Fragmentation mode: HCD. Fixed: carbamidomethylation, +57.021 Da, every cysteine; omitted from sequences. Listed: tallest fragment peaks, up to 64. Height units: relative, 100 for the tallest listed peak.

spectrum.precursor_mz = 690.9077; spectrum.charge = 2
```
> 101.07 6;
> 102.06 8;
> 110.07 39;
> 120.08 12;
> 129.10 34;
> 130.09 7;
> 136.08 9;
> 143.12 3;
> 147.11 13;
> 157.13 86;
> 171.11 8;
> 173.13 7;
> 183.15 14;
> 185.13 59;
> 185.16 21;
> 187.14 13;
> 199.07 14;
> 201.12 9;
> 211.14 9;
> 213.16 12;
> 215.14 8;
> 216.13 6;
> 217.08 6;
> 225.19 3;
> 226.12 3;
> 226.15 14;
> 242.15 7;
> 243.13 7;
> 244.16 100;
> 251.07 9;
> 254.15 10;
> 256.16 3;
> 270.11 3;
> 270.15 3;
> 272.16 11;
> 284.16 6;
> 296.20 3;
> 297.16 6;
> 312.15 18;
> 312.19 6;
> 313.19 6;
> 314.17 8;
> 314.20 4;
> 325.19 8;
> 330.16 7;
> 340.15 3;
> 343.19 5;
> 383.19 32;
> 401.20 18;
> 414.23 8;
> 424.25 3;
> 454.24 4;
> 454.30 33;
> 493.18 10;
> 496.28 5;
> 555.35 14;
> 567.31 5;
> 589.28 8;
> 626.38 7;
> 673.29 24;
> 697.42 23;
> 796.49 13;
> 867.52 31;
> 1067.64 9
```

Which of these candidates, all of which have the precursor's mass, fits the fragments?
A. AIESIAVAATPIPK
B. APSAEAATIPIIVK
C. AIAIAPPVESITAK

Candidate A.

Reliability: high
Fragment assignments:
y1	147.11
y2	244.16
y4	454.30
y5	555.35
y6	626.38
y7	697.42
y8	796.49
y9	867.52
y11	1067.64
b2	185.13
b3	314.17
b4	401.20
y1-H2O	129.10
y1-NH3	130.09
y2-H2O	226.15
b4-H2O	383.19
b6-H2O	567.31
a2	157.13
internal-AV-CO	143.12
internal-AV	171.11
internal-SI-CO	173.13
internal-PI-CO	183.15
internal-ES-H2O	199.07
internal-SI	201.12
internal-PI	211.14
internal-IE-CO	215.14
internal-ES	217.08
internal-AVA	242.15
internal-IE	243.13
internal-SIA-H2O	254.15
internal-ATP	270.15
internal-SIA	272.16
internal-IES-H2O	312.15
internal-TPI	312.19
internal-AVAA	313.19
internal-IES	330.16
imm E	102.06